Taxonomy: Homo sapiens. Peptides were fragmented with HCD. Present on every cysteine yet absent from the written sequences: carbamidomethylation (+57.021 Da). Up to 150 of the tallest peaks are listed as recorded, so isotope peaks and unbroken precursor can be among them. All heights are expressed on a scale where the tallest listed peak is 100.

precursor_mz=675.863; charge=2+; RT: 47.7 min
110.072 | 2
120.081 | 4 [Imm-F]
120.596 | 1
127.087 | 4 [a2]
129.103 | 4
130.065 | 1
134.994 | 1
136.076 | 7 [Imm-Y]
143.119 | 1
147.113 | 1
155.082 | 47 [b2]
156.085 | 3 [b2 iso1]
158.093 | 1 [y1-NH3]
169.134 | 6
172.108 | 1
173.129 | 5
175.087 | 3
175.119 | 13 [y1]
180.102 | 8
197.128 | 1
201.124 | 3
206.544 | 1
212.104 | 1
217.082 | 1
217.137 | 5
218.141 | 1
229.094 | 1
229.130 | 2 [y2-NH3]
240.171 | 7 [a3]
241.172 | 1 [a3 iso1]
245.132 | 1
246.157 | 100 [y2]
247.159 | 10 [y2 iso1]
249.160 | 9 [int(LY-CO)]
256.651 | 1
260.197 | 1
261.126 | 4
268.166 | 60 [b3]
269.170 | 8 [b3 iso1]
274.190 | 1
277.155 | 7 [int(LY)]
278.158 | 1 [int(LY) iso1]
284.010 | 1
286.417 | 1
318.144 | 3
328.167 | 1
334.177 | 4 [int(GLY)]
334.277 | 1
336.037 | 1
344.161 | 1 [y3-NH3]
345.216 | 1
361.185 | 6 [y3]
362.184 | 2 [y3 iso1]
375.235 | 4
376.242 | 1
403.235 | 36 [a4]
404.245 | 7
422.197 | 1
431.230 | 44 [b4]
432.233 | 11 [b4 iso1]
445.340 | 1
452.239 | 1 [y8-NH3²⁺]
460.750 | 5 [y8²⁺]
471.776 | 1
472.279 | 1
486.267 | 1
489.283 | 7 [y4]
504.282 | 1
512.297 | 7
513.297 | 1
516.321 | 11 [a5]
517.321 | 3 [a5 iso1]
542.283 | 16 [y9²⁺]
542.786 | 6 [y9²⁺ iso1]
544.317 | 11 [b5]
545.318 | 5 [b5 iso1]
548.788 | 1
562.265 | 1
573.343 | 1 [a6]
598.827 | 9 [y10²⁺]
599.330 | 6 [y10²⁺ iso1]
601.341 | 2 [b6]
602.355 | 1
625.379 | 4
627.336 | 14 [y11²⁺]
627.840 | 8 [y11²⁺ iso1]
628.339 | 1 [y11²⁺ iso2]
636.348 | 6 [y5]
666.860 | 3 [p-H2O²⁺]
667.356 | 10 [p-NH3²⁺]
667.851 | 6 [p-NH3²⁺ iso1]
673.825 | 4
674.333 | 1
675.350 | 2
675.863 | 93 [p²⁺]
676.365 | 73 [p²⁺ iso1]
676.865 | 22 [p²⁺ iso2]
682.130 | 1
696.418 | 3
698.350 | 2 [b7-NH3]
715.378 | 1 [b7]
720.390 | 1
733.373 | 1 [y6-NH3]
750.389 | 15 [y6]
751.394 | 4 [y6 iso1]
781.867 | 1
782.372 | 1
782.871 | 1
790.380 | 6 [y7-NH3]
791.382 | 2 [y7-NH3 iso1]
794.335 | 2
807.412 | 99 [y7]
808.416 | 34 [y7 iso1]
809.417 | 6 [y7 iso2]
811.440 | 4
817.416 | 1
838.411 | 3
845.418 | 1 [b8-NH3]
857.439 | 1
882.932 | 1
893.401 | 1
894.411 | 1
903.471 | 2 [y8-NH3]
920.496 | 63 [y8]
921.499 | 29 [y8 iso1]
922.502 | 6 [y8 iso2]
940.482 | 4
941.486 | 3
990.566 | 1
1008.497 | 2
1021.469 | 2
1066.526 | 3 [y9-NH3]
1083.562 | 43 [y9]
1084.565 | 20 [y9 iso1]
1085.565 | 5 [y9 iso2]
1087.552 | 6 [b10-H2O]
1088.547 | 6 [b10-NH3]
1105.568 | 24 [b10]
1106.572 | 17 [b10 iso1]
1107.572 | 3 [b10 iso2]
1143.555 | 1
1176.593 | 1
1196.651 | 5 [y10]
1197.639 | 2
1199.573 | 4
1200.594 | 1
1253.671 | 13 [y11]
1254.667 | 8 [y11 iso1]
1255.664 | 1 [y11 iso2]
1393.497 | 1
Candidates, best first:
#1 PGLYIGNFKDAR | firm
Chemical formula: C62H95N17O17
Theoretical neutral mass: 1349.7092 Da
Backbone bonds with an ion: 11 of 11